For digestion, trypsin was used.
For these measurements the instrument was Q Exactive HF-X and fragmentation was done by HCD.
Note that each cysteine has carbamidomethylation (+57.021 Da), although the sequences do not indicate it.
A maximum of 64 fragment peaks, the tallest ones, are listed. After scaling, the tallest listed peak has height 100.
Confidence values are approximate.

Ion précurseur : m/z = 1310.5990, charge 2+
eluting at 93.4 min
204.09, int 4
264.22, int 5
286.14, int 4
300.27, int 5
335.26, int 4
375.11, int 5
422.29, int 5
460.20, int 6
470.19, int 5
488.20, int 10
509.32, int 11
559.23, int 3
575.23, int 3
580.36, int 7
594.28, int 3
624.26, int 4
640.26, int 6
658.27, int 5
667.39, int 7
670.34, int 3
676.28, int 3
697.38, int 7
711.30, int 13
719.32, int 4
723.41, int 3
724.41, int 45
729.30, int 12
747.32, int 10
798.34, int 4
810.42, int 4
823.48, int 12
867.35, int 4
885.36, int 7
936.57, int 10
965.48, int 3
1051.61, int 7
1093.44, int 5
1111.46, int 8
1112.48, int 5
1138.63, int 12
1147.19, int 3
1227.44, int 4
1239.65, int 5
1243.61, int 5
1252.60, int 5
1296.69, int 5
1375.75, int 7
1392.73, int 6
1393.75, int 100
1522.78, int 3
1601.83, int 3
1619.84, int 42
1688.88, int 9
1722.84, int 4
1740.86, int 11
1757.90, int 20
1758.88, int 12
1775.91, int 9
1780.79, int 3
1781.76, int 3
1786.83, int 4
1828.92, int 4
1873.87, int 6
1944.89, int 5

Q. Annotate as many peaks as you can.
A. y2 +LK[Label:2H(4)] at 264.22, y3 +A at 335.26, y4 +S at 422.29, y5 +S at 509.32, y6 +A at 580.36, y7 +S at 667.39, y8 +G at 724.41, y9 +V at 823.48, y10 +L at 936.57, y11 +D at 1051.61, y12 +S at 1138.63, y14 +GT at 1296.69, y15 +P at 1393.75, y15 2+ at 697.38, y16 +E at 1522.78, y17 +P at 1619.84, y17 2+ at 810.42, y18 +S[Phospho] at 1786.83, y19 +S at 1873.87, b4 at 375.11, b5 +L at 488.20, b6 +S at 575.23, b7 +T at 676.28, b8 +A at 747.32, b12 at 1227.44, y15-H2O at 1375.75, y17-H2O at 1601.83, y18-H3PO4 at 1688.88, y19-H3PO4 at 1775.91, b5-H2O at 470.19, b7-H2O at 658.27, b8-H2O at 729.30, a5 at 460.20, a8 at 719.32, DGL internal at 286.14

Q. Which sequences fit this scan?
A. SDDGLSTASS[Phospho]PEPGTSDLVGSASSALK[Label:2H(4)]
ID confidence: 98%

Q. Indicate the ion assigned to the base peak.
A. m/z 1393.75 is y15: the last 15 residues (PGTSDLVGSASSALK), charge 1+.

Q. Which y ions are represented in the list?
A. y2, y3, y4, y5, y6, y7, y8, y9, y10, y11, y12, y14, y15, y16, y17, y18 and y19.

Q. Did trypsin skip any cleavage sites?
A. None.

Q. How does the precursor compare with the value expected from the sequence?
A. Theory gives m/z 1310.5942; the error is then +3.7 ppm.